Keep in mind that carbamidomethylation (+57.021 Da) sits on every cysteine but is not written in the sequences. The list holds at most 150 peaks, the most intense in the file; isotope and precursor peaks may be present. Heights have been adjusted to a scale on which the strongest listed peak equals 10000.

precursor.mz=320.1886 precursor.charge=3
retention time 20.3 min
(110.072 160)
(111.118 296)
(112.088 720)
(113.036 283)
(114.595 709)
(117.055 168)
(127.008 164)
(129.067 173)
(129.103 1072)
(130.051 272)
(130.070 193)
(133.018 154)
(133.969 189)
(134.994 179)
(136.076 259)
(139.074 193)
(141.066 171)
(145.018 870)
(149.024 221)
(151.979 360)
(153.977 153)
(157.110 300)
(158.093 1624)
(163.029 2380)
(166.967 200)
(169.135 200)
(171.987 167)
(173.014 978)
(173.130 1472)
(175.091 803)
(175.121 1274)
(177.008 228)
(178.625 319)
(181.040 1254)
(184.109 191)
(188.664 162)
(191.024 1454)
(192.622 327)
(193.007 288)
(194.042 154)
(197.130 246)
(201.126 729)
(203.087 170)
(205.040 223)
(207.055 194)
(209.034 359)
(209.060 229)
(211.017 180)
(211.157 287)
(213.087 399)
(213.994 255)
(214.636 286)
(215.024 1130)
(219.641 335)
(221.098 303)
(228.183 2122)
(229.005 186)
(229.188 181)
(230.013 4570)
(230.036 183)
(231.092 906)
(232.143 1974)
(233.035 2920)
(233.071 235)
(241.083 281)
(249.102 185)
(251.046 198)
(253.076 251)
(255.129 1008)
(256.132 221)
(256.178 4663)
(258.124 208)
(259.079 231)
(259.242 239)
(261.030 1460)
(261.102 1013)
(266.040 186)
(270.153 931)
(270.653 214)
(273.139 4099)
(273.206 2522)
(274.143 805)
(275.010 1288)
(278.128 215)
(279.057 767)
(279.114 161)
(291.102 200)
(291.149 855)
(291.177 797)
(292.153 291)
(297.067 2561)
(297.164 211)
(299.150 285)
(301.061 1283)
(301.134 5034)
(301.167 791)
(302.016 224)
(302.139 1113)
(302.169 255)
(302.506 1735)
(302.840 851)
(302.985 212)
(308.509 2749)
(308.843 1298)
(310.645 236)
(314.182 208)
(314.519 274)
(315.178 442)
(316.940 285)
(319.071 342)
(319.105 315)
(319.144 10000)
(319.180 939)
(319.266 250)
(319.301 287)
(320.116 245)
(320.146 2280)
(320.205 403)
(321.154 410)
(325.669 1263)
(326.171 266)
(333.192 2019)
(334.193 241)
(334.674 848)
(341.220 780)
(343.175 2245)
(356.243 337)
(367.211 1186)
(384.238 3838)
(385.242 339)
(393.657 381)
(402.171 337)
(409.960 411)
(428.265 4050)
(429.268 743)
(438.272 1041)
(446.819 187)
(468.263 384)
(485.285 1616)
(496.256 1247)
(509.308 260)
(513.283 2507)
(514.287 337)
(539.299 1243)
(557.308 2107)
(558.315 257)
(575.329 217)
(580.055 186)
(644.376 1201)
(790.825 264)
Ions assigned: 175.121 (y1); 232.143 (y2); 333.192 (y3); 256.178 (b2); 384.238 (b3); 192.622 (b3(2+)); 513.283 (b4); 157.110 (y1-H2O); 158.093 (y1-NH3); 315.178 (y3-H2O); 428.265 (y4-H2O); 214.636 (y4-H2O(2+)); 557.308 (y5-H2O); 367.211 (b3-NH3); 184.109 (b3-NH3(2+)); 496.256 (b4-NH3); 228.183 (a2); 356.243 (a3); 485.285 (a4); 314.182 (p-H2O(3+)); 112.088 (R-NH3 immonium); 229.188 (a2 iso1); 334.193 (y3 iso1); 385.242 (b3 iso1); 429.268 (y4-H2O iso1); 514.287 (b4 iso1); 558.315 (y5-H2O iso1)
Sequences that fit: {"RVQELTGR": "99%"}
Calculated monoisotopic mass: 957.5356 Da
Bonds covered: 6 of 7
Taxon: Homo sapiens

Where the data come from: This sample is of Homo sapiens origin. Protease for the digest: trypsin. The experiment used HCD for fragmentation.